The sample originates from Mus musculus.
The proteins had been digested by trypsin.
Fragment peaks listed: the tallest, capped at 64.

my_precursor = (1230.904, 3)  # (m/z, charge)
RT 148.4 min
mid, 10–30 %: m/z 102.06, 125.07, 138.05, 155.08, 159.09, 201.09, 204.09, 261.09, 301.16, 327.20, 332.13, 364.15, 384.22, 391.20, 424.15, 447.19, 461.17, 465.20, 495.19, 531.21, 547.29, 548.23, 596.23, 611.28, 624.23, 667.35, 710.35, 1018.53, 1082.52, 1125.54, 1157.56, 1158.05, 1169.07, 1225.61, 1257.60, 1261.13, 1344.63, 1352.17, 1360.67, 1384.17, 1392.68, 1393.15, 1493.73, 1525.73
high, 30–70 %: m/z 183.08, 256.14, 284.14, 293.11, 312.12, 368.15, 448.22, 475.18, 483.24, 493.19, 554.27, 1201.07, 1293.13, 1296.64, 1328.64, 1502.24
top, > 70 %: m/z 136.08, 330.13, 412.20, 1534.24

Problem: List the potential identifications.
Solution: EAEYMPWQAALSSLNYFTLMFDRSEVYGPM(+15.99)K
How sure: 99%

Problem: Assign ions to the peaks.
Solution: {"b3": 330.13, "internal PWQ": 412.20, "Imm-Y": 136.08, "y26^2+": 1534.24, "internal PW": 284.14, "y26-CH4SO^2+": 1502.24, "y23^2+": 1328.64, "b4": 493.19, "internal PW-CO": 256.14, "internal EY": 293.11, "internal PWQA": 483.24, "b3-H2O": 312.12, "y4": 448.22, "y22^2+": 1293.13, "internal PWQAA": 554.27, "b4-H2O": 475.18, "y23-CH4SO^2+": 1296.64, "y20^2+": 1201.07, "b2-H2O": 183.08, "a4": 465.20, "y21^2+": 1257.60, "y4-CH4SO": 384.22, "b2": 201.09, "y20-CH4SO^2+": 1169.07, "y5": 611.28, "y3": 391.20, "y24^2+": 1392.68, "y22-CH4SO^2+": 1261.13, "b5": 624.23, "internal PWQAAL": 667.35, "internal AEY": 364.15, "y9": 1082.52, "y5-CH4SO": 547.29, "a1": 102.06, "y24-CH4SO^2+": 1360.67, "y24-NH3^2+": 1384.17, "y19^2+": 1157.56, "y21-CH4SO^2+": 1225.61, "internal GP": 155.08, "internal EYM": 424.15, "y6": 710.35, "y19-CH4SO^2+": 1125.54, "y26-NH3^2+": 1525.73, "internal AEYM": 495.19, "y3-CH4SO": 327.20, "Imm-W": 159.09, "y11": 1344.63, "y9-CH4SO": 1018.53}